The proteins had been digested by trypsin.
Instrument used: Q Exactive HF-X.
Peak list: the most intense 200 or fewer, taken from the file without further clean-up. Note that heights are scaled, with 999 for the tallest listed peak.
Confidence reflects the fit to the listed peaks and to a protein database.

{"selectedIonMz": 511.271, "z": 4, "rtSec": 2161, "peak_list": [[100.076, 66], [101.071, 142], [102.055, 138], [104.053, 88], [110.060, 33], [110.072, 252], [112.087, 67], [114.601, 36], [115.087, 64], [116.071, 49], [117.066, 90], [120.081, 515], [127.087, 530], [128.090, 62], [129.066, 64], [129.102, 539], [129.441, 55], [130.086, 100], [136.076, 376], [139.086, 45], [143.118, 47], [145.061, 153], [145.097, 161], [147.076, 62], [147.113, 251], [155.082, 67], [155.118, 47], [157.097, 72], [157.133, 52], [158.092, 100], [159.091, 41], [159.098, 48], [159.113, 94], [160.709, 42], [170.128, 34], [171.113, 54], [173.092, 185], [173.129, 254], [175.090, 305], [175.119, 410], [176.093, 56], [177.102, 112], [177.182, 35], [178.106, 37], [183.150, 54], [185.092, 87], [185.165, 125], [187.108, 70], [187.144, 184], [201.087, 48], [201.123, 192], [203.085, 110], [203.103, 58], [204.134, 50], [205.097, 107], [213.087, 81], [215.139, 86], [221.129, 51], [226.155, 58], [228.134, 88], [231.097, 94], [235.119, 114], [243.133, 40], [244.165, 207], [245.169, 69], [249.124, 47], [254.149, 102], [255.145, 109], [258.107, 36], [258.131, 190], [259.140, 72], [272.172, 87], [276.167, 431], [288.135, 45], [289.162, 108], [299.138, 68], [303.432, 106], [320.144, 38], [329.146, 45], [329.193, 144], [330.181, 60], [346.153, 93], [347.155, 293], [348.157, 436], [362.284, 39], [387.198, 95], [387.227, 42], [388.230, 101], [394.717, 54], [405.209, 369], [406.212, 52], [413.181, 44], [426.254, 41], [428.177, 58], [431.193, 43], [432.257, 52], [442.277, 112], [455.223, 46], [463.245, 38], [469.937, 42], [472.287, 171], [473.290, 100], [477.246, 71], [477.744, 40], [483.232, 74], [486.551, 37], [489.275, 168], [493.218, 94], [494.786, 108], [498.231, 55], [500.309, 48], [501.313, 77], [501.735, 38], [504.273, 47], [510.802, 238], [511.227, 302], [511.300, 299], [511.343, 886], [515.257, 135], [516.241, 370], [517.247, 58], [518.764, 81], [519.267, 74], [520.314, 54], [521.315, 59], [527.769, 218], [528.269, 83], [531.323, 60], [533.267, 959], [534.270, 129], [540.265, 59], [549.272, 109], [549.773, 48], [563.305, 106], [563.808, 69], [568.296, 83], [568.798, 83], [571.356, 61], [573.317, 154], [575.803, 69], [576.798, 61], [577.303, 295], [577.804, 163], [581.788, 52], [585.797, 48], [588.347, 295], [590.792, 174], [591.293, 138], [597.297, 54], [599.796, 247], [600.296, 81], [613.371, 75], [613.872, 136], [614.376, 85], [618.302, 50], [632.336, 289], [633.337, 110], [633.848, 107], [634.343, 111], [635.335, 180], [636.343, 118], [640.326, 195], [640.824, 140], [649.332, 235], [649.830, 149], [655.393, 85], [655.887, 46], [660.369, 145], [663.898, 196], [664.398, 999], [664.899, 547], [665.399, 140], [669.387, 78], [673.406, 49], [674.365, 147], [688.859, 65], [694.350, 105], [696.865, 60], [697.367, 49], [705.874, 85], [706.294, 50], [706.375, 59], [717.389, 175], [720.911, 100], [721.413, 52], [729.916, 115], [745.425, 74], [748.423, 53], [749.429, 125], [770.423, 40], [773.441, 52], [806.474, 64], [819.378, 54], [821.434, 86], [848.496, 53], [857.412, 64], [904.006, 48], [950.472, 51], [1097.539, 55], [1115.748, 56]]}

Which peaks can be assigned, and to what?
101.071 imm. Q
102.055 imm. E
110.072 imm. H
112.087 imm. R-NH3
117.066 a2
120.081 imm. F
145.061 b2
158.092 y1-NH3
175.119 y1
258.131 y4-H2O++
259.140 y2-NH3
276.167 y2
329.146 b4
387.198 y3-H2O
405.209 y3
406.212 y3 isotope
428.177 internal PSQD
515.257 y4-H2O
516.241 y4-NH3
517.247 y4-NH3 isotope
533.267 y4
534.270 y4 isotope
540.265 b10-H2O++
549.272 b10++
549.773 b10++ isotope
590.792 b11-H2O++
591.293 b11-H2O++ isotope
599.796 b11++
600.296 b11++ isotope
632.336 y5
633.337 y5 isotope
640.326 b12-H2O++
640.824 b12-H2O++ isotope
649.332 b12++
649.830 b12++ isotope
696.865 b13-H2O++
697.367 b13-H2O++ isotope
705.874 b13++
706.375 b13++ isotope
745.425 y6
819.378 b8-H2O
950.472 b9
1097.539 b10

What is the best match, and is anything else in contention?
GSPSQDKHLFTVLVQETR
Reliability: confident, 99%
Other candidates: none in contention
Probably mixed in: EAFTMIGPR [z=2] - b2 201.087, y2 272.172, y3 329.193, b3 348.157, y4 442.277, y5 573.317, y6 674.365, y7 821.434